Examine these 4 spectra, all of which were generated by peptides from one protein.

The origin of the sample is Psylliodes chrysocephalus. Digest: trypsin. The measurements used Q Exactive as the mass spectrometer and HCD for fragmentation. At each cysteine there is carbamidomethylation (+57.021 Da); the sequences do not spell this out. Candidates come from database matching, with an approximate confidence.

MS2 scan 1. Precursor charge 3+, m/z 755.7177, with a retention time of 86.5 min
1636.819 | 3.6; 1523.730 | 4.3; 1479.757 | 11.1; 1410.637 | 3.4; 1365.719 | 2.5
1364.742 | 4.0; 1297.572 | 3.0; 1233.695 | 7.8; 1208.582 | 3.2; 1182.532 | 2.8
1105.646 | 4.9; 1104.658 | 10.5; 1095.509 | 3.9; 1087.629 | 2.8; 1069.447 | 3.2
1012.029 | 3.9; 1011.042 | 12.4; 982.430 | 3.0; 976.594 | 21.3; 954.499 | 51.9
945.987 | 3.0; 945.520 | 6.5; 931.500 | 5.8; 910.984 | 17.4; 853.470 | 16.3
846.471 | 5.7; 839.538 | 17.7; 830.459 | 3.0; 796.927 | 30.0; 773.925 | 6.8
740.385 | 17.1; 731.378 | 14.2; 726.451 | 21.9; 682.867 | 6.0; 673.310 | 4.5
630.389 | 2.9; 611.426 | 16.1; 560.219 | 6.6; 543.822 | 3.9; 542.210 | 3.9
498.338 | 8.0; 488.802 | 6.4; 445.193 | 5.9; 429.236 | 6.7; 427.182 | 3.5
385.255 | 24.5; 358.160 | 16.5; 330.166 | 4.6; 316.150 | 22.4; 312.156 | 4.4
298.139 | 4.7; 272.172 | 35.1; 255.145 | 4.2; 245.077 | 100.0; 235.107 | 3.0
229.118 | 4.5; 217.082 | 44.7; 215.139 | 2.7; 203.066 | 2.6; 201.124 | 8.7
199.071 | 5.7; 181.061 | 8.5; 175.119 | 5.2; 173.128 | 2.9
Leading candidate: DEISDLLS[Formyl]MEQHIDLIIPR (prob. 0.90)
Explained peaks:
245.08,b2
954.50,y16^2
217.08,a2
272.17,y2
796.93,y13^2
385.26,y3
316.15,internal-ISD
726.45,y6
976.59,y8
839.54,y7
910.98,y15^2
740.39,y12^2
358.16,b3
853.47,y14^2
611.43,y5
731.38,y12-18^2
1011.04,y17^2
1479.76,y12
1104.66,y9
201.12,internal-IS
498.34,y4
1233.70,y10
429.24,internal-ISDL
560.22,b5
488.80,y8^2
682.87,y11^2
445.19,b4
175.12,y1
298.14,internal-ISD-18
330.17,a3
673.31,b6
229.12,internal-DL
255.15,y2-17
1364.74,y11
543.82,y9-18^2
542.21,b5-18
427.18,b4-18
945.99,y16-17^2
173.13,internal-IS-28
1087.63,y9-17
203.07,internal-SD

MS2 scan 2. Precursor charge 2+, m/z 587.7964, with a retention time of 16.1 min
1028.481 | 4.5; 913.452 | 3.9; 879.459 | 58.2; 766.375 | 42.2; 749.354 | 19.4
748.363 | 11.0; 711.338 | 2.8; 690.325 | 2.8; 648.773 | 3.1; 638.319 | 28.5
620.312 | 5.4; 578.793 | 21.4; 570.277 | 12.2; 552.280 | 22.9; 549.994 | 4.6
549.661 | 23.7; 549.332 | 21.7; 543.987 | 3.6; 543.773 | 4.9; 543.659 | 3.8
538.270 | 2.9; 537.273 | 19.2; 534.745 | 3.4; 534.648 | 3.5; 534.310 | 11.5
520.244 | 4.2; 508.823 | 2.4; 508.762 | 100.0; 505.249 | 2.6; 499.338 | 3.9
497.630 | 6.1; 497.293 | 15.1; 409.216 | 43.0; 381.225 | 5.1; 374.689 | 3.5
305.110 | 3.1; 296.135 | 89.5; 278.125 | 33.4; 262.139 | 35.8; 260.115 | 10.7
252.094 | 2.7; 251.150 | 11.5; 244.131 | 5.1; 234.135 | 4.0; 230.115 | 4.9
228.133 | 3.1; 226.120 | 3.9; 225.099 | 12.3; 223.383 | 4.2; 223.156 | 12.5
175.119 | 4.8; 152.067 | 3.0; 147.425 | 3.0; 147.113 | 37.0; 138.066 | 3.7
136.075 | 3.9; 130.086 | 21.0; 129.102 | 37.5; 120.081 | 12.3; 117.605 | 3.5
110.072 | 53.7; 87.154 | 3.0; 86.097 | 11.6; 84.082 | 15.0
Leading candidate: ASHIQTQFDK (prob. 0.99)
Explained peaks:
508.76,y8^2
296.14,b3
879.46,y7
110.07,H immonium
409.22,b4
766.38,b7
129.10,y1-18
147.11,y1
262.14,y2
278.13,b3-18
638.32,b6
552.28,y9^2
578.79,p-18^2
130.09,y1-17
749.35,b7-17
537.27,b5
84.08,K-17 immonium
223.16,internal-HI-28
225.10,internal-SH
120.08,F immonium
86.10,L/I immonium
251.15,internal-HI
748.36,b7-18
620.31,b6-18
381.23,a4
244.13,y2-18
230.12,internal-QT
543.77,y9-17^2
1028.48,b9
520.24,b5-17
913.45,b8
374.69,b7-18^2

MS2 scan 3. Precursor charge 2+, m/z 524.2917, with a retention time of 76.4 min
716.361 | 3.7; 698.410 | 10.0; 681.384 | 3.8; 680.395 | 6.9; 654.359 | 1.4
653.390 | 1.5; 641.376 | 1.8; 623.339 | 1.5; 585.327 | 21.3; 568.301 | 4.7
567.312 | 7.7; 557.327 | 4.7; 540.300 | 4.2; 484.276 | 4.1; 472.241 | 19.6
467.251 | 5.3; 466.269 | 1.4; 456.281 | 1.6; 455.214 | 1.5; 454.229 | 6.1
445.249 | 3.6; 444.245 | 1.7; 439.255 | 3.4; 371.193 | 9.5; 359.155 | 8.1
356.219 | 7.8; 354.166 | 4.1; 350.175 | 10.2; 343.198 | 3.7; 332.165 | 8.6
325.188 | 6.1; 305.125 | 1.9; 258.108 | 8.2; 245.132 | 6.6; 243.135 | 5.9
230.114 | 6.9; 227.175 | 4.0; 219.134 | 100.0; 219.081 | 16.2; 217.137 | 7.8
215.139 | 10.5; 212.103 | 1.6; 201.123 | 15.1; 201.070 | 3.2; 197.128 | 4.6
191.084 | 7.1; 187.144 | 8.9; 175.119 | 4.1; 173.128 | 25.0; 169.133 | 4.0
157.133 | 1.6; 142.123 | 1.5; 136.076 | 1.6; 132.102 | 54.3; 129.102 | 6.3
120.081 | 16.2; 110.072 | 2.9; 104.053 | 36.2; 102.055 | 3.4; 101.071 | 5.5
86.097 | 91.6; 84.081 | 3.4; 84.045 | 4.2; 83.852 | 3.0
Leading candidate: LTQELLMSL (prob. 0.99)
Explained peaks:
219.13,y2
86.10,L/I immonium
132.10,y1
104.05,M immonium
585.33,b5
472.24,b4
219.08,internal-MS
201.12,y2-18
215.14,b2
350.18,y3
698.41,b6
371.19,internal-QEL
187.14,a2
332.17,y3-18
258.11,internal-QE
359.16,internal-TQE
356.22,internal-ELL
217.14,internal-LM-28
567.31,b5-18
191.08,internal-MS-28
230.11,internal-TQ
680.40,b6-18
245.13,internal-LM
454.23,b4-18
325.19,b3-18
243.14,internal-EL
101.07,Q immonium
557.33,a5
568.30,b5-17
197.13,b2-18
84.05,E-18 immonium
484.28,internal-QELL
227.18,internal-LL
681.38,b6-17
343.20,b3
445.25,y4-18
102.06,E immonium
201.07,internal-MS-18
444.25,a4
212.10,internal-TQ-18
455.21,b4-17

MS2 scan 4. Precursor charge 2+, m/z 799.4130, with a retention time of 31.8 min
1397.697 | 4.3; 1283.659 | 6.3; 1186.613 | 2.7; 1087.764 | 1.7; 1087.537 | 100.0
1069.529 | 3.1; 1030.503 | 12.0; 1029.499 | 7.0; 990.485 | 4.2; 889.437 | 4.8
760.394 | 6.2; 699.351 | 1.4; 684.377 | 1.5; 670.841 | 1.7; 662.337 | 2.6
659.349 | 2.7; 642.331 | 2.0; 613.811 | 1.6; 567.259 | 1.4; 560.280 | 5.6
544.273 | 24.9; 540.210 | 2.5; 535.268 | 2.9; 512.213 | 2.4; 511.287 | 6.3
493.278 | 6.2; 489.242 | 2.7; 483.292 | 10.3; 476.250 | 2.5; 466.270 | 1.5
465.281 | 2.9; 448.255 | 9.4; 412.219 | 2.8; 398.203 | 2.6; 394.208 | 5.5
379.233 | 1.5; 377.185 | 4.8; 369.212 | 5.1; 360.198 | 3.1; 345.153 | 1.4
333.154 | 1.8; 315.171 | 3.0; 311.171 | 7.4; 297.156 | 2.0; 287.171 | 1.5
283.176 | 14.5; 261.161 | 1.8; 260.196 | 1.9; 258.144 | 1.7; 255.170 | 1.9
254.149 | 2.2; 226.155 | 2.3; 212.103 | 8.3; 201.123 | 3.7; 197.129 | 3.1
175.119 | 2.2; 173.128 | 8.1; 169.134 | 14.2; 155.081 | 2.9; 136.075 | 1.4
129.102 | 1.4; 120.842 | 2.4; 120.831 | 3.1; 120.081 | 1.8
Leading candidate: SLGGPVPTETVAENAR (prob. 0.99)
Explained peaks:
1087.54,y10
544.27,y10^2
169.13,internal-PV-28
483.29,a6
212.10,internal-GGP
173.13,a2
311.17,internal-GGPV
511.29,b6
1283.66,y12
760.39,y7
493.28,b6-18
560.28,y5
394.21,b5-18
889.44,y8
1397.70,y14
990.49,y9
201.12,b2
1069.53,y10-18
197.13,internal-PV
360.20,y3
315.17,b4
535.27,y10-18^2
155.08,internal-GP
412.22,b5
659.35,y6
1186.61,y11
489.24,y4
662.34,y13-17^2
175.12,y1
254.15,internal-GPV
297.16,b4-18
642.33,y12^2
670.84,y13^2
258.14,b3
287.17,a4
699.35,y14^2

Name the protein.
Uncharacterized protein (PSYICH_LOCUS665, A0A9P0CKB1).

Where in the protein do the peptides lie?
ASHIQTQFDK (34-43), LTQELLMSL (120-128), SLGGPVPTETVAENAR (348-363), DEISDLLSMEQHIDLIIPR (533-551).

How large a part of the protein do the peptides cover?
The protein has 661 residues and they cover 54 of them (8%).